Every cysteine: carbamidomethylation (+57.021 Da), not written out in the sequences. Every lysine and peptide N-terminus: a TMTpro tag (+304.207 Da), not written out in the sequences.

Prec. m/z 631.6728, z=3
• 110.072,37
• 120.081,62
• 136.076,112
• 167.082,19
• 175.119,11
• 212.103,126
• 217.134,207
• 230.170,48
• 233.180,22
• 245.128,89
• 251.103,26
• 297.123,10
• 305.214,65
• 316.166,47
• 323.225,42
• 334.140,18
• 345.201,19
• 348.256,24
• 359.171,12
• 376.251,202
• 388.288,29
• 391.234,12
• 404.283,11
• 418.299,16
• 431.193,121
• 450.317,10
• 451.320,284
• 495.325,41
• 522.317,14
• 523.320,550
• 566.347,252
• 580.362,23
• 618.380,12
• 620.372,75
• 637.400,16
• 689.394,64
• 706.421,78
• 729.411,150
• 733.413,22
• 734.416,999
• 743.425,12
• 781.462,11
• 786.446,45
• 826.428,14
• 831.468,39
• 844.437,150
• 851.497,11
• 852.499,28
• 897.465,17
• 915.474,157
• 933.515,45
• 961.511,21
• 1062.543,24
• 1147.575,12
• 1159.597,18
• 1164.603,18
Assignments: y1 +K (451.320), y2 +D (566.347), y3 +Y (729.411), y4 +D (844.437), y5 +A (915.474), y6 +F (1062.543), y7 +P (1159.597), b1 +A (376.251), b2 +F (523.320), b3 +P (620.372), b4 +N (734.416), b5 +P (831.468), b8 +FAD (1164.603), y4-H2O (826.428), y5-H2O (897.465), b6-NH3 (961.511), b8-NH3 (1147.575), a1 (348.256), a2 (495.325), a4 (706.421), PN internal (212.103), FP-CO internal (217.134), FP internal (245.128), PFA internal (316.166), FAD internal (334.140), FPN internal (359.171), PFAD internal (431.193), imm. F (120.081), imm. Y (136.076), cleaved tag (305.214)
First choice: AFPNPFADYDK - secure, 99%
Formula: C77[13C]14H131N15[15N]4O24 | Mass error: +0.0 ppm | Share of listed intensity explained: 87% | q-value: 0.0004 | Protein's organism: Python bivittatus | Measured neutral mass: 1891.997 Da | Stretches of unproven order: none

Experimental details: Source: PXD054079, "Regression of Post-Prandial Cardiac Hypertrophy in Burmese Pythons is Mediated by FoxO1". Biological source: Python bivittatus. Sample conditions: material: heart ventricle tissue; mixed: pooled feeding timepoints (TMT multiplex). The protease used was trypsin. MS/MS acquired on Q Exactive HF-X. Fragments with a clear isotope pattern were recalculated as singly charged ions.